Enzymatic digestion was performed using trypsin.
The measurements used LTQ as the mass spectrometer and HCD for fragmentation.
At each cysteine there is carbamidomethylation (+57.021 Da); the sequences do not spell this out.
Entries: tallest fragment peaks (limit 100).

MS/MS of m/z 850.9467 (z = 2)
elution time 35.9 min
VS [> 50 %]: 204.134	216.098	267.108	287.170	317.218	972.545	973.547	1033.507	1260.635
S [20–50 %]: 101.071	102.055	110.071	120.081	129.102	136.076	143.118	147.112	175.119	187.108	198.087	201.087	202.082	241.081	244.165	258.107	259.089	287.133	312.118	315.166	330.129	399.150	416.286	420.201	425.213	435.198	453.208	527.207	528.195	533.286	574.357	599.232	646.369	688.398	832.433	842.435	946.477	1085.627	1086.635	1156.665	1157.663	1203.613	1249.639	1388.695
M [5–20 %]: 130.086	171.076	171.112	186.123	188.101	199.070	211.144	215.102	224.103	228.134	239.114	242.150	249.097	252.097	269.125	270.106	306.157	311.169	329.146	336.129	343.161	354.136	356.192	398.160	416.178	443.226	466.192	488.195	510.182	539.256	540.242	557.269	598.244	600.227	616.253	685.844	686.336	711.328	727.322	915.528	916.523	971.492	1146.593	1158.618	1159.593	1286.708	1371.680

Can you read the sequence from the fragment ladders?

In neutral form, the 2+ precursor at m/z 850.9467 has a mass of 1699.879 Da.

y ladder (C-terminus first), start = water + proton (19.018):
y1 147.112: +128.094 = K
y2 204.134: +57.022 = G
y3 317.218: +113.084 = L/I
y4 416.286: +99.068 = V
y6 574.357: +158.071 = a gap that may be A + S, or G + T (this step gives no order)
y7 688.398: +114.041 = N
y9 915.528: +227.130 = a gap that may be A + R, or L/I + N, or Q + V (this step gives no order)
y10 972.545: +57.017 = G
y11 1085.627: +113.082 = L/I
y12 1156.665: +71.038 = A
Delta (MH+ - last y): 544.22 = a gap, not read here

b series, N-terminal residue first, counted from a proton (1.007):
b2 216.098: +215.091 = a gap that may be N + T, or Q + S (this step gives no order)
b3 287.133: +71.035 = A
b4 416.178: +129.045 = E
b6 616.253: +200.075 = a gap that may be A + E (this step gives no order)

The complement of y 1156.665 lies 129.05 from b 416.178: E

Sequence with mass gaps: [215.091]AEEALG[227.130]N[158.071]VLGK. L is written for L/I.

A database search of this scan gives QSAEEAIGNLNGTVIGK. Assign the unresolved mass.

The gap of 215.091 is QS, calculated 215.091.
The gap of 227.130 is NL, calculated 227.127.
The gap of 158.071 is GT, calculated 158.069.
Its calculated mass is 1699.874 Da, and the precursor gives 1699.879.

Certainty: 0.99
Assignments:
* 101.07 = a1
* 102.06 = imm(E)
* 129.10 = y1-H2O
* 130.09 = y1-NH3
* 147.11 = y1
* 186.12 = y2-H2O
* 187.11 = y2-NH3
* 188.10 = a2
* 198.09 = b2-H2O
* 199.07 = b2-NH3
* 204.13 = y2
* 216.10 = b2
* 242.15 = int(AIG)
* 269.13 = b3-H2O
* 270.11 = b3-NH3
* 287.13 = b3
* 312.12 = int(AEE-H2O)
* 317.22 = y3
* 330.13 = int(AEE)
* 356.19 = int(AIGN)
* 399.15 = b4-NH3
* 416.18 = b4
* 416.29 = y4
* 527.21 = b5-H2O
* 528.20 = b5-NH3
* 574.36 = y6
* 598.24 = b6-H2O
* 599.23 = b6-NH3
* 616.25 = b6
* 688.40 = y7
* 711.33 = b7-H2O
* 842.44 = precursor-NH3^2
* 915.53 = y9
* 972.55 = y10
* 973.55 = y10 13C
* 1085.63 = y11
* 1086.64 = y11 13C
* 1156.67 = y12